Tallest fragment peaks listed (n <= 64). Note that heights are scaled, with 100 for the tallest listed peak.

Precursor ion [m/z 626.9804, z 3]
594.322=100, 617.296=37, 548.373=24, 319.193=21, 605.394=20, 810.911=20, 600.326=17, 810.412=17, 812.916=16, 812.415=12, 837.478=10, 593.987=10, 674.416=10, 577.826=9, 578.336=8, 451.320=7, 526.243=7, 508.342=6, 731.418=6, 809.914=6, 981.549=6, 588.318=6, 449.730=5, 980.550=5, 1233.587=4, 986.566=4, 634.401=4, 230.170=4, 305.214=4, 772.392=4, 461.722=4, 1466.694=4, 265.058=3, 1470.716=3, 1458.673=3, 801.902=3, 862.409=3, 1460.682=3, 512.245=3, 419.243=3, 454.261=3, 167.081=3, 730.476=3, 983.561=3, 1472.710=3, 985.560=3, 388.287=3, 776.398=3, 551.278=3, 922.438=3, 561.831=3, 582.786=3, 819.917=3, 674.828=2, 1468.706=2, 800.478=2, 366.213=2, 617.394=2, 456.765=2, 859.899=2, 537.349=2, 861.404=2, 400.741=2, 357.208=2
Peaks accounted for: p-98^3 at 594.322; b8-98^2 at 617.296; y2 at 548.373; y1 at 451.320; b6^2 at 526.243; b8-98 at 1233.587; whole tag at 305.214; b5^2 at 461.722; y4-98 at 730.476; b5 at 922.438; b7^2 at 582.786; y3-98 at 617.394
First choice: (tmtpro)-C(cam)GERDELS(ph)PK(tmtpro)
Assignment confidence: high, 99%
Mods: a TMTpro tag on the N-terminus, carbamidomethylation on C1, phosphorylation on S8 and a TMTpro tag on K10 | Molecular formula: C63[13C]14H130N17[15N]4O28PS | Monoisotopic mass: 1877.9204 Da | Cleavages seen: 5 of 9 | Source protein: NGFI-A-binding protein 1 (NAB1, Q13506) | Organism: Homo sapiens | Precursor neutral mass: 1877.919 Da | Stretches of unproven order: C1-D5

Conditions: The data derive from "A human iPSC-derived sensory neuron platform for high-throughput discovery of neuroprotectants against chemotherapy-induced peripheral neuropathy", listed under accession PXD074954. Source species: Homo sapiens. Recorded for this sample: run type: fraction series; extract: Fe-NTA phosphopeptide enrichment; fraction: 11. Protease: trypsin. Fragmentation: HCD; instrument: Orbitrap Ascend.